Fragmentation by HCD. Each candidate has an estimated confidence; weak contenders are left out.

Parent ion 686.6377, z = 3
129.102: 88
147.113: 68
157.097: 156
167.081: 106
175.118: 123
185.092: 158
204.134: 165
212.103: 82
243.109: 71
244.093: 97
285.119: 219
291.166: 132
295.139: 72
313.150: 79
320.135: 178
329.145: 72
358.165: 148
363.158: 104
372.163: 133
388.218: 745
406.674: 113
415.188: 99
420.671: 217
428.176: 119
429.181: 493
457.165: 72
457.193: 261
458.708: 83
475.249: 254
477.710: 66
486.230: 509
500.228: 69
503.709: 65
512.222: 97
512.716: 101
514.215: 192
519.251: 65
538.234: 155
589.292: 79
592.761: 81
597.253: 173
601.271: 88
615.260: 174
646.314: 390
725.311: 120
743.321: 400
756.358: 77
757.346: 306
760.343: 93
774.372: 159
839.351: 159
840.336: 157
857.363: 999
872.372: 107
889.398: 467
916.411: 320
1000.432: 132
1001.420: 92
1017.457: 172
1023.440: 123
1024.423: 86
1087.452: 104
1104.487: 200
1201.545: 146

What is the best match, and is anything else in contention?
(pyro)-QAHHGTQNPSQDQGNSPSGK
Reliability: 0.99
Lower-ranked matches: none close

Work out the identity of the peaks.
147.113 -> y1 | 204.134 -> y2 | 291.166 -> y3 | 388.218 -> y4 | 475.249 -> y5 | 589.292 -> y6 | 646.314 -> y7 | 774.372 -> y8 | 889.398 -> y9 | 1017.457 -> y10 | 1104.487 -> y11 | 1201.545 -> y12 | 601.271 -> y12(2+) | 320.135 -> b3 | 457.193 -> b4 | 514.215 -> b5 | 615.260 -> b6 | 743.321 -> b7 | 372.163 -> b7(2+) | 857.363 -> b8 | 429.181 -> b8(2+) | 477.710 -> b9(2+) | 129.102 -> y1-18 | 756.358 -> y8-18 | 757.346 -> y8-17 | 872.372 -> y9-17 | 1000.432 -> y10-17 | 500.228 -> y10-18(2+) | 1087.452 -> y11-17 | 592.761 -> y12-17(2+) | 597.253 -> b6-18 | 725.311 -> b7-18 | 363.158 -> b7-18(2+) | 839.351 -> b8-18 | 840.336 -> b8-17 | 420.671 -> b8-17(2+) | 1023.440 -> b10-18 | 1024.423 -> b10-17 | 512.222 -> b10-18(2+) | 512.716 -> b10-17(2+) | 157.097 -> PS-28 internal | 167.081 -> PS-18 internal | 185.092 -> PS internal | 212.103 -> NP internal | 243.109 -> QN internal | 244.093 -> QD internal | 295.139 -> PSQ-18 internal | 313.150 -> PSQ internal | 329.145 -> SPSG internal | 428.176 -> PSQD internal

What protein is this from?
Semenogelin-2 (SEMG2, Q02383), residues 134 to 153.